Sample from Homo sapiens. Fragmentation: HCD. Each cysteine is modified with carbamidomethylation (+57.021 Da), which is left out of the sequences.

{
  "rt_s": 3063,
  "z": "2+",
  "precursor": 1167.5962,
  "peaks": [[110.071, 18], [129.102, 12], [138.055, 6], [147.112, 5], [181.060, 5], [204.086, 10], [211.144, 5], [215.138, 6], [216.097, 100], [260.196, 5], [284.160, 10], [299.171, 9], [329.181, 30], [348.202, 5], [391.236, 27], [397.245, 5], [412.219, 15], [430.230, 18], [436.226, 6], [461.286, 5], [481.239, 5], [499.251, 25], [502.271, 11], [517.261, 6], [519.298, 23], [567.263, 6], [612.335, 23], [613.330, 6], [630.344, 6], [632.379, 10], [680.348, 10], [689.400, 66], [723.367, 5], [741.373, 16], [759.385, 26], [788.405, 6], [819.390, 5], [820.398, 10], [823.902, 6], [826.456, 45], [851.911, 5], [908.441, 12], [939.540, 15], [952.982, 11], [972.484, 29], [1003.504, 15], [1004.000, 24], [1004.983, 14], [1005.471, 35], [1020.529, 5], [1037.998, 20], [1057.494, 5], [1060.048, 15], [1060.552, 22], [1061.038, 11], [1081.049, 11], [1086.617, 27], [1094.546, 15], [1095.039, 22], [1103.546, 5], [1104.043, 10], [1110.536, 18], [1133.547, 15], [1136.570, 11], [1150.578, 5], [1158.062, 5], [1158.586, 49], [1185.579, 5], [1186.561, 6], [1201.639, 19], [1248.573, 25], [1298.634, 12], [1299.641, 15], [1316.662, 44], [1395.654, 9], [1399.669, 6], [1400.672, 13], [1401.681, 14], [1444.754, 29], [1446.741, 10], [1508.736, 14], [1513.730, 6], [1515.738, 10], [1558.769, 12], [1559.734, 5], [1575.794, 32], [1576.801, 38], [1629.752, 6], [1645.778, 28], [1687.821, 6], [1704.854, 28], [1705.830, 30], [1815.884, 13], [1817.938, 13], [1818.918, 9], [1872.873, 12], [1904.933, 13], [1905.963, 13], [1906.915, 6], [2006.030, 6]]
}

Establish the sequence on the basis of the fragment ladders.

Converting the precursor at m/z 1167.5962 (2+) to neutral mass gives 2333.178 Da.

We read the y series from the C-terminus, starting from water plus a proton (19.018):
y1 147.112: +128.094 = K
y2 260.196: +113.084 = L/I
y3 391.236: +131.040 = M
y4 519.298: +128.062 = Q
y5 632.379: +113.081 = L/I
y6 689.400: +57.021 = G
y7 826.456: +137.056 = H
y8 939.540: +113.084 = L/I
y9 1086.617: +147.077 = F
y10 1201.639: +115.022 = D
y11 1316.662: +115.023 = D
y12 1444.754: +128.092 = K
y13 1575.794: +131.040 = M
y14 1704.854: +129.060 = E
y15 1817.938: +113.084 = L/I
y17 2006.030: +188.092 = a mass that would fit S + T
Between the last y ion and the whole peptide (MH+): 328.16 = residues left unassigned

b series, reading in from the N-terminus, initial value a proton (1.007):
b2 216.097: +215.090 = a mass that would fit N + T, or Q + S
b3 329.181: +113.084 = L/I
b4 430.230: +101.049 = T
b5 517.261: +87.031 = S
b6 630.344: +113.083 = L/I
b7 759.385: +129.041 = E
b(n) 1133.547: +374.162 = residues left unassigned
b(n) 1248.573: +115.026 = D
b(n) 1395.654: +147.081 = F
b(n) 1508.736: +113.082 = L/I
b(n) 1645.778: +137.042 = H
b(n) 1815.884: +170.106 = a mass that would fit A + V, or G + L/I

Putting the steps together: <gap 215.090>LTSLEMKDDFLHGLQMLK. This is not a full sequence. Leu and Ile weigh the same, so both are written L.

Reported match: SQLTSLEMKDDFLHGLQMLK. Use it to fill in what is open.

The gap of 215.090 is SQ, calculated 215.091.
The whole peptide comes to 2333.176 Da, against 2333.178 measured.

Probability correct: 0.99
Matched peaks:
b2: 216.097
y6: 689.400
prec-H2O++: 1158.586
y7: 826.456
y11: 1316.662
y13 isotope: 1576.801
y13: 1575.794
b3: 329.181
b17++: 972.484
y12: 1444.754
y14: 1704.854
b14: 1645.778
y3: 391.236
y9: 1086.617
b7: 759.385
b11: 1248.573
b5-H2O: 499.251
y17++ isotope: 1004.000
y4: 519.298
b6-H2O: 612.335
y18++ isotope: 1060.552
b19++ isotope: 1095.039
b18++: 1037.998
y10: 1201.639
b4: 430.230
imm(H): 110.071
b7-H2O: 741.373
y17++: 1003.504
y11-NH3: 1299.641
b10: 1133.547
b4-H2O: 412.219
y8: 939.540
y18++: 1060.048
b19++: 1094.546
b13: 1508.736
y16: 1904.933
y15: 1817.938
b16: 1815.884
y1-H2O: 129.102
b16++: 908.441
y11-H2O: 1298.634
y13-NH3: 1558.769
y16++: 952.982
y4-NH3: 502.271
y5: 632.379
GLQ internal: 299.171
b12: 1395.654
LT internal: 215.138
b5: 517.261
y17: 2006.030
b6: 630.344
y14-NH3: 1687.821
y13++: 788.405
y2: 260.196
y1: 147.112
b15++: 851.911